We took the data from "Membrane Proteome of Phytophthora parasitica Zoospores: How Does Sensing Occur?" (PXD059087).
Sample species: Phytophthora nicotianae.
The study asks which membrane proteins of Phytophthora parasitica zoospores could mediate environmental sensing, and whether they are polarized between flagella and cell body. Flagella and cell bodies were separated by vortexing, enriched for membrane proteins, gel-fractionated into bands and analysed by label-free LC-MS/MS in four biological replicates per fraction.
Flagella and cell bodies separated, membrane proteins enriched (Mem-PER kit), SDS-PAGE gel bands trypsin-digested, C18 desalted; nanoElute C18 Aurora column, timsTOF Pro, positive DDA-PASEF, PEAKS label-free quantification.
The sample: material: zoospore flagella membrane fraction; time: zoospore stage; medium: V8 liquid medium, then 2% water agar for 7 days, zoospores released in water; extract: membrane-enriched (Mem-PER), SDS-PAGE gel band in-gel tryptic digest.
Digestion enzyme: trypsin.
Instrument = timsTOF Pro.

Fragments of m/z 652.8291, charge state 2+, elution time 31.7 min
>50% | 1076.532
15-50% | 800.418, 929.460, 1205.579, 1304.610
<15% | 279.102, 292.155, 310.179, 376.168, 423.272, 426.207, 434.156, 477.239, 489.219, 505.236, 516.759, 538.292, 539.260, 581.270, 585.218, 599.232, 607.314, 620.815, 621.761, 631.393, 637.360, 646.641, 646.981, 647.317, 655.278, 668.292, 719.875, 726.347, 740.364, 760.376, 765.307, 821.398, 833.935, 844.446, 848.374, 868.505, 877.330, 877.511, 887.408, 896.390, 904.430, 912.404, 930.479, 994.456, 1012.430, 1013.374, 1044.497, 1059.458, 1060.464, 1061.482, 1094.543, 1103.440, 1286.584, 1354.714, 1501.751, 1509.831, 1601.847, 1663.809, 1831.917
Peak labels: y2 +YK 310.179 | y4 +DL 538.292 | y5 +V 637.360 | y6 +Y 800.418 | y7 +E 929.460 | y8 +F 1076.532 | y9 +E 1205.579 | b4 505.236 | b5 +Y 668.292 | a4 477.239
Rank 1: VEFEYVDLYK (0.99)
Modified residues: none | Formula: C63H89N11O19 | Monoisotopic mass: 1303.6336 Da | Error: +7.7 ppm | Intensity explained: 46% | Bond coverage: 7 of 9 | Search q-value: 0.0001 | Order not shown by the fragments: D7-L8, Y9-K10